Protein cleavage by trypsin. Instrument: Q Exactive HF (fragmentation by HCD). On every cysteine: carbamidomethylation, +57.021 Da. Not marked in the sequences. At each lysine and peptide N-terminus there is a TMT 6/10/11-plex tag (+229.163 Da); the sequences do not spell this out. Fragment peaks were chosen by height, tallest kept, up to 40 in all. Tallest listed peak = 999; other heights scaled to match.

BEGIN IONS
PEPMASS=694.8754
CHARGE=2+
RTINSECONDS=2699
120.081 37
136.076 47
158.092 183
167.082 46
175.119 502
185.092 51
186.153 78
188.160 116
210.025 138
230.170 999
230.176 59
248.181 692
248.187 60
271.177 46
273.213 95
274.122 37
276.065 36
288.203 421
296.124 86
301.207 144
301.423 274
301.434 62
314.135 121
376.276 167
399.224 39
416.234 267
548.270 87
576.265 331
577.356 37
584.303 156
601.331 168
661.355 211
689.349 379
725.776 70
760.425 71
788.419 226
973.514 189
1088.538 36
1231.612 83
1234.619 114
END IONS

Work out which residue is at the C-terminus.
Arginine (R)

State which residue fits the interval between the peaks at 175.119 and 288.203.
The gap comes to 113.084. The residue that fits is leucine or isoleucine (L/I), residue mass 113.084.

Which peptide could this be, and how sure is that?
ADCLVPSEIR - 99%

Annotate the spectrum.
y1-17 158.092; int PS-18 167.082; y1 175.119; int PS 185.092; intact tag 230.170; y2-17 271.177; a1 273.213; int CL 274.122; int DC 276.065; y2 288.203; int PSE-18 296.124; b1 301.207; int PSE 314.135; b2 416.234; a3 548.270; b3 576.265; y5-17 584.303; y5 601.331; a4 661.355; b4 689.349; a5 760.425; b5 788.419; y8 973.514; y9 1088.538

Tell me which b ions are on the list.
b1, b2, b3, b4 and b5.

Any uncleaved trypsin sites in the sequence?
No missed cleavages.